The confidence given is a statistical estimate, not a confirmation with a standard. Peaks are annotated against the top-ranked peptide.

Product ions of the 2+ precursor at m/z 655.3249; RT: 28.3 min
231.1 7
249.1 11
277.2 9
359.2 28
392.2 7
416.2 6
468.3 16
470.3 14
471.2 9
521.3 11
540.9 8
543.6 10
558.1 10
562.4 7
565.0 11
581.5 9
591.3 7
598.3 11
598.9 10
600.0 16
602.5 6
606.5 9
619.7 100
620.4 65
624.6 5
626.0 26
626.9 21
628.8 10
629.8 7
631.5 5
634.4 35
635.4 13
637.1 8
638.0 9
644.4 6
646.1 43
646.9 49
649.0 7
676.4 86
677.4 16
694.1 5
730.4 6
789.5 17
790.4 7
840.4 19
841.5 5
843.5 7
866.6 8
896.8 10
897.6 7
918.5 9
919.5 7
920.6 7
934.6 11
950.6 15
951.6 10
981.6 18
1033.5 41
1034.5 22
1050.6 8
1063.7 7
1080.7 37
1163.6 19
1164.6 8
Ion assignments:
676.4 y7
646.1 precursor-H2O++
1033.5 y10
634.4 b5
1034.5 y10 13C
1163.6 b11
789.5 y8
677.4 y7 13C
635.4 b5 13C
249.1 a2
521.3 b4
598.9 y11++
277.2 b2
918.5 y9
1164.6 b11 13C
1050.6 b10
562.4 y5
919.5 b9
790.4 y8 13C
392.2 b3
730.4 b7-H2O
602.5 y6-NH3
Proposed peptides: {"LYDELGGGNMIK": "99%"}
Modifications: none
Formula: C57H92N14O19S
Monoisotopic mass: 1308.6384 Da
Explained intensity: 38%
Bonds covered: 9 of 11
Precursor neutral mass: 1308.635 Da

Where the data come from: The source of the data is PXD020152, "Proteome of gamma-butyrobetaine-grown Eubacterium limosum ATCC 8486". Sample from Eubacterium limosum. Recorded for this sample: strain: ATCC 8486; genome: CP019962.1; material: cells; treatment: gamma-butyrobetaine as growth substrate; dose: 50 mM; medium: defined anaerobic low salt medium. The enzyme used for digestion was trypsin. Analysis was carried out on Orbitrap Fusion. The fragment scans are low resolution (about ±0.5 m/z).